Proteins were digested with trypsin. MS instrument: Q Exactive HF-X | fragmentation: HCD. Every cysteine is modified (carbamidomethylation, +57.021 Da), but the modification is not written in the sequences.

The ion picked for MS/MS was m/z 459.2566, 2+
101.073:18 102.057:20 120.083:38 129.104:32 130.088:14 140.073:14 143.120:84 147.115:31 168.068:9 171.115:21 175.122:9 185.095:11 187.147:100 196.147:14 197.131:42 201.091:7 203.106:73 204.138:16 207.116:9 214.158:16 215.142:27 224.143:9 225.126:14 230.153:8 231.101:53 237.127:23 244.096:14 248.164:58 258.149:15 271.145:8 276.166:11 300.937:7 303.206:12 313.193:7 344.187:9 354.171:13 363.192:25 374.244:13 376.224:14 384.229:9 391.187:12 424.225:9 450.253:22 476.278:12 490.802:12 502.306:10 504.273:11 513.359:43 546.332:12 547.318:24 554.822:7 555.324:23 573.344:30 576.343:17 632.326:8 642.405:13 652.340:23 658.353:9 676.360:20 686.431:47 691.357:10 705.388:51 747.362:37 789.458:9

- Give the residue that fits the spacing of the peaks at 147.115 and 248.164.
  The match is threonine (T): gap 101.049, residue mass 101.048.

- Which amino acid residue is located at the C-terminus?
  Lysine, K.

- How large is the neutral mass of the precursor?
  With 1.00728 as the proton mass, (m/z − 1.00728) × 2 = 916.499 Da.

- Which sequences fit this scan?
  1) QLEAIDTK [99%]

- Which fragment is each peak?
  * 147.12 = y_1 +K
* 248.16 = y_2 +T
* 363.19 = y_3 +D
* 476.28 = y_4 +I
* 547.32 = y_5 +A
* 676.36 = y_6 +E
* 555.32 = b_5
* 129.10 = y_1-H2O
* 130.09 = y_1-NH3
* 230.15 = y_2-H2O
* 658.35 = y_6-H2O
* 224.14 = b_2-H2O
* 225.13 = b_2-NH3
* 354.17 = b_3-NH3
* 424.23 = b_4-H2O
* 652.34 = b_6-H2O
* 101.07 = a_1
* 214.16 = a_2
* 450.25 = precursor-H2O²⁺
* 102.06 = imm. E
Likely interfering peptide: TELAQAVGK [z=2] - y_2 204.14, b_2 231.10, y_3 303.21, b_3 344.19, y_4 374.24, y_5 502.31, y_6 573.34, y_7 686.43